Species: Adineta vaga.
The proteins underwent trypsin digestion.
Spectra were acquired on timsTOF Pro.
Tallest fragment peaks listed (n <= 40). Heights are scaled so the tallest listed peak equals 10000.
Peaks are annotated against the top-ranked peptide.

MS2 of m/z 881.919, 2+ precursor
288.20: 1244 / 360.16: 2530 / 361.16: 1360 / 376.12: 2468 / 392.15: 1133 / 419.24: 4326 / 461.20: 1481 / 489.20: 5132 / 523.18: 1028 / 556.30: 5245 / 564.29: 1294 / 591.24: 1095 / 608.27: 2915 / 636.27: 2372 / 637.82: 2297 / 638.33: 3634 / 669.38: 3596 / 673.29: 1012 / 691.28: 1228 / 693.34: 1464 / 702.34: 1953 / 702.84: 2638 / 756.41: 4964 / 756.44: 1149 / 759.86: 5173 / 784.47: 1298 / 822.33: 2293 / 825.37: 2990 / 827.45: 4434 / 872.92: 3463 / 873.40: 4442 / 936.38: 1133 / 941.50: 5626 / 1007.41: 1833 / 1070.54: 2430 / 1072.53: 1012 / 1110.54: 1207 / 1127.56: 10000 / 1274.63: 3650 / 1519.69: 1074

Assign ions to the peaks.
288.20 -> y_2, 360.16 -> b_3, 376.12 -> int MDE, 392.15 -> int DEF, 419.24 -> y_3, 461.20 -> a_4, 489.20 -> b_4, 523.18 -> int MDEF, 556.30 -> y_4, 564.29 -> y_10²⁺, 608.27 -> a_5, 636.27 -> b_5, 637.82 -> y_11²⁺, 669.38 -> y_5, 693.34 -> y_12-H2O²⁺, 702.34 -> y_12²⁺, 702.84 -> y_12²⁺ 13C, 756.41 -> y_6, 759.86 -> y_13²⁺, 822.33 -> b_7, 825.37 -> y_14²⁺, 827.45 -> y_7, 872.92 -> parent-H2O²⁺, 873.40 -> parent-NH3²⁺, 936.38 -> b_8, 941.50 -> y_8, 1007.41 -> b_9, 1070.54 -> y_9, 1110.54 -> y_10-NH3, 1127.56 -> y_10, 1274.63 -> y_11

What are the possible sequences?
IMDEFGENASLHMLR
Estimated probability: 99%

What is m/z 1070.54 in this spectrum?
That peak, m/z 1070.54, is y_9: the last 9 residues (ENASLHMLR), charge 1+.

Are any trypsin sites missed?
No site was missed.

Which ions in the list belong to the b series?
b3, b4, b5, b7, b8 and b9.

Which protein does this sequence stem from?
Death domain-containing protein (XAT740_LOCUS30527, A0A815G228, Adineta ricciae), residues 470 to 484; number of other genes with the same peptide: 3.